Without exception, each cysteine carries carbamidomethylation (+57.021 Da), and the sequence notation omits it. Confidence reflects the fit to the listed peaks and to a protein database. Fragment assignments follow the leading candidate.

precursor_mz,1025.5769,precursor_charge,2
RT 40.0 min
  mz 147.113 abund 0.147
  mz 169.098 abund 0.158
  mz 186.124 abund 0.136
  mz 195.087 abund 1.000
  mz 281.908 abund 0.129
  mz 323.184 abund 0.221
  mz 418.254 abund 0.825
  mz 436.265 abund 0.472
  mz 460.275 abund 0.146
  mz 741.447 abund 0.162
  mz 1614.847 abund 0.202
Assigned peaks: y1 = 147.11; y4 = 460.28; y7 = 741.45; b2 = 195.09; b3 = 323.18; b4 = 436.27; b4-H2O = 418.25; int(PA) = 169.10; int(GK) = 186.12
Best match: HGKLPWKDLFSPAIELAK
How sure: 90%
Theoretical neutral mass: 2049.1411 Da; Mass error: -0.9 ppm; Bonds covered: 6 of 17; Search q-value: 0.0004; Measured neutral mass: 2049.139 Da

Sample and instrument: Taxon: Hemiscolopendra marginata. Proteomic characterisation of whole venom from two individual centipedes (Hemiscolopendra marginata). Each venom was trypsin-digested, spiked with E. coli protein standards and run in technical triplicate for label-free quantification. Proteins were proteolysed with trypsin. Source instrument: Q Exactive.